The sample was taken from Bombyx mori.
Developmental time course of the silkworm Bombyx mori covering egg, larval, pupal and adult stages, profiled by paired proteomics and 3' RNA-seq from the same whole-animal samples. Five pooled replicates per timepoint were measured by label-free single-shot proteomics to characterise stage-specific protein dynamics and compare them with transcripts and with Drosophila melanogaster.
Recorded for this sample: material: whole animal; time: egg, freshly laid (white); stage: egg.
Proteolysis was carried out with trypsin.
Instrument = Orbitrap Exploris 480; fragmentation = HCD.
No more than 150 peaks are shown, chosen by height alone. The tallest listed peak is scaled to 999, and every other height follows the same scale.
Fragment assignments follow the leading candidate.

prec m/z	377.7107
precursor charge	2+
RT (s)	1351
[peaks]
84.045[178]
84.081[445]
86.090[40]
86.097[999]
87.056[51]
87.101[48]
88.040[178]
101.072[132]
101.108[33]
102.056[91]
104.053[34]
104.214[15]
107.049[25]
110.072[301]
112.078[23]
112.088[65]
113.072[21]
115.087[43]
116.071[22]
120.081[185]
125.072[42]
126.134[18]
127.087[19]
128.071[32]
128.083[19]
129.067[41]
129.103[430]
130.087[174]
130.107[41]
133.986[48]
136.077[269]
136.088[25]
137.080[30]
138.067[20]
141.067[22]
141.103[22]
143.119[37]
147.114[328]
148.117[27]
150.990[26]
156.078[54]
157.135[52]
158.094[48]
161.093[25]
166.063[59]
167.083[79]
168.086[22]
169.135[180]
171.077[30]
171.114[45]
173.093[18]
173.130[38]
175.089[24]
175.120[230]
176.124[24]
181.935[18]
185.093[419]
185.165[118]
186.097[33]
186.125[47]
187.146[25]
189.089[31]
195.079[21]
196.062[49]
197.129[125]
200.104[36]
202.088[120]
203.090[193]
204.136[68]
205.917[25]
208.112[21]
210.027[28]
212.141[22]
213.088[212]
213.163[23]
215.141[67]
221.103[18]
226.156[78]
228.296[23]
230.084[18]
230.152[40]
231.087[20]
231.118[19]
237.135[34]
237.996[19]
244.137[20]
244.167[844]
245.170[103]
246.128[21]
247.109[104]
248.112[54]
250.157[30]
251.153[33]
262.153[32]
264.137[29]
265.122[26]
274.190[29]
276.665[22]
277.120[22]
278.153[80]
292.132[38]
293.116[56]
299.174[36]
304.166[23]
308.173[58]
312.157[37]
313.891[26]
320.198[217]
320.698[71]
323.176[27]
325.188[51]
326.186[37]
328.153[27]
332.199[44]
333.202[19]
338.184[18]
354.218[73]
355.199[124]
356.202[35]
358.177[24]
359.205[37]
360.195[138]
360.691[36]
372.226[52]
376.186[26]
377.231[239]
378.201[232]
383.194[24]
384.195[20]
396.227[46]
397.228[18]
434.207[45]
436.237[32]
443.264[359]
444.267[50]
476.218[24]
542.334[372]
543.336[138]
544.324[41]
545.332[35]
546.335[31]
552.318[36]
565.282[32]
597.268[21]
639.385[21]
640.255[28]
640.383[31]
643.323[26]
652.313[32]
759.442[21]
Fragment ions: Imm-Q-NH3 (84.045); Imm-K-NH3 (84.081); a1 (88.040); Imm-Q (101.072); Imm-K (101.108); y1-H2O (129.103); y1-NH3 (130.087); y1-H2O isotope (130.107); y1 (147.114); y1 isotope (148.117); a2 (185.093); a2 isotope (186.097); b2-H2O (195.079); b2 (213.088); y2-H2O (226.156); y2 (244.167); y2 isotope (245.170); int VAQ (299.174); b3 (312.157); y6^2 (320.198); y6^2 isotope (320.698); y3-H2O (354.218); y3-NH3 (355.199); y3-NH3 isotope (356.202); y3 (372.226); b4 (383.194); int PVAQ (396.227); int PVAQ isotope (397.228); y4 (443.264); y4 isotope (444.267); y5 (542.334); y5 isotope (543.336); y6 (639.385)
Peptide: DPVAQPK, probability 0.99
Precursor mass error: +6.3 ppm; Matched intensity: 44%; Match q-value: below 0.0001; Order taken from the database: none